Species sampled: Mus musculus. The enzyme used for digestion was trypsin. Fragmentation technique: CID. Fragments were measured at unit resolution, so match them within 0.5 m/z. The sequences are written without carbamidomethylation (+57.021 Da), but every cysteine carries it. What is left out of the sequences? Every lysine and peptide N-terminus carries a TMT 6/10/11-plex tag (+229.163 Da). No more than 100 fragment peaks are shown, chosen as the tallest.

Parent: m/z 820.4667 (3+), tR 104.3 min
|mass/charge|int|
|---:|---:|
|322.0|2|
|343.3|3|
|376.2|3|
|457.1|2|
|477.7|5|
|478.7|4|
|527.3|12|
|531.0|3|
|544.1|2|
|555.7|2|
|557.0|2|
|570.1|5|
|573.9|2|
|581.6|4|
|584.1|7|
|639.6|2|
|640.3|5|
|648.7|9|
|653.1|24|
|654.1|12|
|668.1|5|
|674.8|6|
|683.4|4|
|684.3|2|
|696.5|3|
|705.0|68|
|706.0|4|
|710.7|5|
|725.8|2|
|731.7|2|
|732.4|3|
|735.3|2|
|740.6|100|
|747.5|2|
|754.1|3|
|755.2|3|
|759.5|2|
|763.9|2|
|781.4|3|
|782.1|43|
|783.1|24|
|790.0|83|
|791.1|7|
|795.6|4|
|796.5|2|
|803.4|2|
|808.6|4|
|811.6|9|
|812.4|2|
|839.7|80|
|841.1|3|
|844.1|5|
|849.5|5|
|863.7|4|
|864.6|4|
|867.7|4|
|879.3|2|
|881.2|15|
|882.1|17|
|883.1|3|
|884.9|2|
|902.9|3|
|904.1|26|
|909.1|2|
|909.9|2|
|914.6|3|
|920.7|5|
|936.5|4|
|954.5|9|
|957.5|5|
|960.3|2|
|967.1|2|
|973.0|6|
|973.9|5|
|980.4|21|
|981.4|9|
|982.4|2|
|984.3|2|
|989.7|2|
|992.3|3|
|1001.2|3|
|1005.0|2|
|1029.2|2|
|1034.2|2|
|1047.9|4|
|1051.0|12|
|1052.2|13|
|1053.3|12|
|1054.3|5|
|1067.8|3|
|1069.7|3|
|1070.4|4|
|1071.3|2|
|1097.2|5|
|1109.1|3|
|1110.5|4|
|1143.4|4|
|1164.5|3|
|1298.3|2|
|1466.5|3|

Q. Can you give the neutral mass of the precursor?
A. From (m/z − 1.00728) × 3 we get 2458.378 Da.

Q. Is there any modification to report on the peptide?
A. No modification to report.

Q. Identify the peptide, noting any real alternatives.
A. LQEIQLVGGQLAVVEPYAFR
Confidence: secure
Runners-up: none

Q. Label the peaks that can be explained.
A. 322.0 = y2, 653.1 = y5, 782.1 = y6, 881.2 = y7, 980.4 = y8, 1164.5 = y10, 841.1 = b5, 954.5 = b6, 527.3 = b7^2+, 1110.5 = b8, 648.7 = b10^2+, 705.0 = b11^2+, 740.6 = b12^2+, 790.0 = b13^2+, 839.7 = b14^2+, 904.1 = b15^2+, 654.1 = y5 isotope, 783.1 = y6 isotope, 981.4 = y8 isotope

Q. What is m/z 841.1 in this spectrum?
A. m/z 841.1: b5, the first 5 residues (LQEIQ), charge 1+.

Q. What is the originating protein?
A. Leucine-rich repeat and immunoglobulin-like domain-containing nogo receptor-interacting protein 1 (Lingo1, Q9D1T0), residues 307 to 326.